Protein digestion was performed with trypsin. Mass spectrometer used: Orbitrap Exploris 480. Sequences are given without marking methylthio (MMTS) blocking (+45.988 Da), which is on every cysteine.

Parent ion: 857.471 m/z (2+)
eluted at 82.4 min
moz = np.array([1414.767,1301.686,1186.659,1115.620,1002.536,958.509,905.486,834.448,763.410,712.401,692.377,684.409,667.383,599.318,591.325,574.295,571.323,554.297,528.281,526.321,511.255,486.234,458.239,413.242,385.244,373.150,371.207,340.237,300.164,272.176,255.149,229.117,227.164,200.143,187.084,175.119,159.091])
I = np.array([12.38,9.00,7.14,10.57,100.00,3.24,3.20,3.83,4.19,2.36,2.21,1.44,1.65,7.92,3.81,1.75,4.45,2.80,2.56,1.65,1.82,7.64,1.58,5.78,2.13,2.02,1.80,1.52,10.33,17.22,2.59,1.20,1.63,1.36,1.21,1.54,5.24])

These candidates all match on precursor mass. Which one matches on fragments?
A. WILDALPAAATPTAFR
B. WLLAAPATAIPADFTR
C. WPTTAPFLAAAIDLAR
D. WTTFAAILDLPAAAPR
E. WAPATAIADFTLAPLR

Option A.

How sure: 99%
Peak assignments:
159.09,W immonium
175.12,y1
229.12,internal-LD
272.18,a2
413.24,internal-ILDA
528.28,b4
571.32,a5
574.30,y5-NH3
591.33,y5
599.32,b5
684.41,a6
692.38,y6
712.40,b6
763.41,y7
834.45,y8
905.49,y9
1002.54,y10
1115.62,y11
1186.66,y12
1301.69,y13
1414.77,y14